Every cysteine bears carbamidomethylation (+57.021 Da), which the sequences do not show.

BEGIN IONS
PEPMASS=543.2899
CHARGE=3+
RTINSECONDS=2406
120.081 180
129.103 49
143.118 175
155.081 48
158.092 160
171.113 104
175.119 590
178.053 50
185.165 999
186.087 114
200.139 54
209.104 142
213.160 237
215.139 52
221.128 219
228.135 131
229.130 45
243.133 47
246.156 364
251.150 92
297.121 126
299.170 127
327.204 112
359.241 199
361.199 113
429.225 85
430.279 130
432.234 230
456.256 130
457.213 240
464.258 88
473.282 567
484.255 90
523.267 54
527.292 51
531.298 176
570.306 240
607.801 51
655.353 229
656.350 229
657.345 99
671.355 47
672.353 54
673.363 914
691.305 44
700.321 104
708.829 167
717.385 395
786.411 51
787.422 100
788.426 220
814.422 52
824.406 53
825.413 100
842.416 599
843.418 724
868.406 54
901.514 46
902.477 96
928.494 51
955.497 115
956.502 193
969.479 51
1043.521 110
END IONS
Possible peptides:
  TFAHITGGGLEANLAR (high, 99%)
Mods: none | Formula: C71H114N22O22 | Calculated monoisotopic mass: 1626.8478 Da | Source protein: Phosphoribosylformylglycinamidine cyclo-ligase (purM, A0A9R0P7M2) | Location: 247-262 | Taxon: Amycolatopsis mediterranei | Order not fixed by the main ion series: T1-H4, E11-A12
Labelled peaks: 120.081 imm F | 143.118 internal-GL-CO | 158.092 y1-NH3 | 171.113 internal-GL | 175.119 y1 | 186.087 internal-AN | 200.139 internal-NL-CO | 209.104 internal-AH | 215.139 internal-IT | 221.128 a2 | 228.135 internal-NL | 229.130 y2-NH3 | 243.133 internal-LE | 246.156 y2 | 251.150 internal-HI | 299.170 internal-ANL | 359.241 y3 | 429.225 a4 | 456.256 y4-NH3 | 457.213 b4 | 473.282 y4 | 527.292 y5-NH3 | 570.306 b5 | 655.353 y6-H2O | 671.355 b6 | 673.363 y6 | 814.422 a9 | 824.406 b9-H2O | 842.416 b9 | 955.497 b10

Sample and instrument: Source species: Amycolatopsis mediterranei S699. Cells lysed in SDS/DTT buffer with heat-freeze cycles and bead beating, acetone/TCA precipitation, trypsin digestion (in-solution or in-gel), nanoLC C18 reversed-phase with data-dependent MS/MS on an Orbitrap. Conditions of this sample: material: cells. Proteolytic enzyme: trypsin. Measurements were performed with Q Exactive as the instrument.